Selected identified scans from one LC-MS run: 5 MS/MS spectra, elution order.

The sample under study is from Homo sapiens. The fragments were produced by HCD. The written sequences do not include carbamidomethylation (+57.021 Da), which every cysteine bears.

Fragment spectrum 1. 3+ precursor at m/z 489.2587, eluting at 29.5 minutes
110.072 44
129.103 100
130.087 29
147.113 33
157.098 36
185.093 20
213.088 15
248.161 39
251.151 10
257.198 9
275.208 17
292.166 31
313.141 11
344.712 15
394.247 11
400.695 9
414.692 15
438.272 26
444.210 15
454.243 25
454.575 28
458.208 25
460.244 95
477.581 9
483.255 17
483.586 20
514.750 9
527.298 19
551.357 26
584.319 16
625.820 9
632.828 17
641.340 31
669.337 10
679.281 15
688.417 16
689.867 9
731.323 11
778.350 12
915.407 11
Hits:
1. SPNNHEVHIYKK, probability 99%
Modifications: none | Calculated mass: 1464.7474 Da | Matched intensity: 79%
Fragment annotation:
ion	m/z
immonium H	110.07
y1-H2O	129.10
y1-NH3	130.09
y1	147.11
a2	157.10
b2	185.09
int. HI	251.15
y2-H2O	257.20
y2	275.21
int. YK	292.17
y5²⁺	344.71
y6²⁺	394.25
y3	438.27
b8²⁺	458.21
y11³⁺	460.24
precursor-H2O³⁺	483.26
precursor-NH3³⁺	483.59
b9²⁺	514.75
y8²⁺	527.30
y4	551.36
y9²⁺	584.32
y10-NH3²⁺	632.83
y10²⁺	641.34
b6	679.28
y5	688.42
y11²⁺	689.87
b7	778.35
b8	915.41

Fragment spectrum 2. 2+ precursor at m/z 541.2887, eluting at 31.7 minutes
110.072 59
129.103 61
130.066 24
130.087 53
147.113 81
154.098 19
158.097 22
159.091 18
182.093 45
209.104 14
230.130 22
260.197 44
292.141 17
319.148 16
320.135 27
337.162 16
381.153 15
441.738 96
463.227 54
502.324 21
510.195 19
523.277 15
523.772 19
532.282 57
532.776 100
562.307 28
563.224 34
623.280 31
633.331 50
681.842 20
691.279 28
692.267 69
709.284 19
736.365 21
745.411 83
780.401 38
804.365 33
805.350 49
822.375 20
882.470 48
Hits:
1. QAHGADELLK, probability 99%
Modifications: none | Calculated mass: 1080.5564 Da | Matched intensity: 72%
Fragment annotation:
ion	m/z
immonium H	110.07
y1-H2O	129.10
y1-NH3	130.09
y1	147.11
b2-H2O	182.09
int. AH	209.10
y2	260.20
b3-H2O	319.15
b3-NH3	320.14
b3	337.16
int. HGAD	381.15
y8²⁺	441.74
y4	502.32
precursor-H2O²⁺	532.28
precursor-NH3²⁺	532.78
b6-NH3	563.22
b7-H2O	691.28
b7-NH3	692.27
b7	709.28
y7	745.41
b8-H2O	804.37
b8-NH3	805.35
b8	822.38
y8	882.47

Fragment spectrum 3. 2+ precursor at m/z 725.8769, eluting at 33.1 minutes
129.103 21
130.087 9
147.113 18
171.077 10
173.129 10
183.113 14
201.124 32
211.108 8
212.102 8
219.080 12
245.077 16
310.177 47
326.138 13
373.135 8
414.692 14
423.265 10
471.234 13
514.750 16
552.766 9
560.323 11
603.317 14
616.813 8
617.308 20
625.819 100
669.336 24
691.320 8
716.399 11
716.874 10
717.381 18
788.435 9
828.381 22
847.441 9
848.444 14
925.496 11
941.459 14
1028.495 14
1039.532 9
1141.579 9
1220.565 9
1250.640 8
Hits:
1. LSPNNHEVHIYK, probability 99%
Modifications: none | Calculated mass: 1449.7365 Da | Matched intensity: 69%
Fragment annotation:
ion	m/z
y1-H2O	129.10
y1-NH3	130.09
y1	147.11
a2	173.13
b2-H2O	183.11
b2	201.12
int. PN	212.10
y2	310.18
y3	423.27
b9²⁺	514.75
y4	560.32
y10-H2O²⁺	616.81
y10-NH3²⁺	617.31
y10²⁺	625.82
y11²⁺	669.34
int. PNNHEV	691.32
precursor-H2O²⁺	716.87
precursor-H2O²⁺+i	717.38
y6	788.44
y7	925.50
b9	1028.50
y8	1039.53
b10	1141.58
y10	1250.64

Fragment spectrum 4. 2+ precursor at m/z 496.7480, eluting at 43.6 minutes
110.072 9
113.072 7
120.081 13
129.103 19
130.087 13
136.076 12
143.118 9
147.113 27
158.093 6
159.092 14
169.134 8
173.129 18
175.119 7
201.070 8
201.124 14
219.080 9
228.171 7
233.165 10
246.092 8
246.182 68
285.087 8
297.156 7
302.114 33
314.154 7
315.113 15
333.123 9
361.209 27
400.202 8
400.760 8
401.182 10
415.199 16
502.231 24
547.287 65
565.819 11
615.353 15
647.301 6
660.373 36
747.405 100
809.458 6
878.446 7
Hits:
1. GGMSIWDVK, probability 99%
Modifications: none | Calculated mass: 991.4797 Da | Matched intensity: 78%
Fragment annotation:
ion	m/z
y1-H2O	129.10
y1-NH3	130.09
y1	147.11
immonium W	159.09
int. SI-CO	173.13
int. MS-H2O	201.07
int. SI	201.12
int. MS	219.08
y2-H2O	228.17
b3	246.09
y2	246.18
int. WD	302.11
b4-H2O	315.11
b4	333.12
y3	361.21
int. WDV	401.18
int. IWD	415.20
int. SIWD	502.23
y4	547.29
y5	660.37
y6	747.41
y7	878.45

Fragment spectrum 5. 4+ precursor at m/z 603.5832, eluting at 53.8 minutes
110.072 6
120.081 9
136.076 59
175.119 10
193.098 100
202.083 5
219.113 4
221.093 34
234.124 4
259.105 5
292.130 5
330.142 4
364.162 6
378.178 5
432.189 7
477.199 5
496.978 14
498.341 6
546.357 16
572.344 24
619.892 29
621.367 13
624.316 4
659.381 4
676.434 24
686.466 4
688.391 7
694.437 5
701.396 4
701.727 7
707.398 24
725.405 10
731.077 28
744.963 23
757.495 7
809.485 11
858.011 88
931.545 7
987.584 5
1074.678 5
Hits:
1. GYAGSNFPEHIFPALVGRPIIR, probability 99%
Modifications: none | Calculated mass: 2410.2910 Da | Matched intensity: 90%
Fragment annotation:
ion	m/z
immonium H	110.07
immonium F	120.08
immonium Y	136.08
y1	175.12
a2	193.10
int. SN	202.08
b2	221.09
int. GSN	259.11
b3	292.13
int. AGSN	330.14
int. PEH	364.16
y13³⁺	496.98
y4	498.34
y10²⁺	546.36
y15³⁺	572.34
y11²⁺	619.89
y16³⁺	621.37
int. PEHIF	624.32
y17³⁺	659.38
y12²⁺	676.43
y18³⁺	688.39
y6-NH3	694.44
y19³⁺	707.40
y20³⁺	731.08
y13²⁺	744.96
y14²⁺	809.49
y15²⁺	858.01
y16²⁺	931.55
y10-NH3	1074.68